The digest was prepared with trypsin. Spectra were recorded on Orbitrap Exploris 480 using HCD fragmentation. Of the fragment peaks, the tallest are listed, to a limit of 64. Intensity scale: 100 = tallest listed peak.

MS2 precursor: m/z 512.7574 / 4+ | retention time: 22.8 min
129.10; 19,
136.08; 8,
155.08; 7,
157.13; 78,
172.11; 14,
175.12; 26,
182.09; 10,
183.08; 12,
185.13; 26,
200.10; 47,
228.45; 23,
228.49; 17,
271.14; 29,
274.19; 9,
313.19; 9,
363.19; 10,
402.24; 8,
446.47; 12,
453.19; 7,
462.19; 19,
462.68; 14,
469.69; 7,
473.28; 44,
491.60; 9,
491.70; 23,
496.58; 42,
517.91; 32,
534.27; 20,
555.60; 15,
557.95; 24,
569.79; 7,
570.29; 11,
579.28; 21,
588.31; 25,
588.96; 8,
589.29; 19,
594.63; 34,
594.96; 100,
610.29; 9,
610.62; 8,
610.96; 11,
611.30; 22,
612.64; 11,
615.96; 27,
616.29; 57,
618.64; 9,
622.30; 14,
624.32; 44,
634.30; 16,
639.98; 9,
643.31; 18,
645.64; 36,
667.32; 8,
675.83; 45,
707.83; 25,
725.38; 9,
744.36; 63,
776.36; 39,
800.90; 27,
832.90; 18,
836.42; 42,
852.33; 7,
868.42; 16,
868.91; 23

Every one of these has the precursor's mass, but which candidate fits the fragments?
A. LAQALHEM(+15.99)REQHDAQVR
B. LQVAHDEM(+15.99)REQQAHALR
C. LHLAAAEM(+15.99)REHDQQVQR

Option: A; peptide: LAQALHEM(+15.99)REQHDAQVR.

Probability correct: 99%
Peak assignments: 157.13 a2, 175.12 y1, 185.13 b2, 271.14 AQA internal, 274.19 y2, 313.19 b3, 363.19 y6^2+, 402.24 y3, 473.28 y4, 517.91 y12^3+, 555.60 y13^3+, 569.79 y9^2+, 579.28 y14^3+, 588.31 y5, 589.29 b10-H2O^2+, 611.30 y10-CH4SO^2+, 634.30 y10-H2O^2+, 643.31 y10^2+, 645.64 y16^3+, 675.83 y11-CH4SO^2+, 707.83 y11^2+, 725.38 y6, 744.36 y12-CH4SO^2+, 776.36 y12^2+, 800.90 y13-CH4SO^2+, 832.90 y13^2+, 836.42 y14-CH4SO^2+, 868.42 y14^2+, 868.91 y14^2+ isotope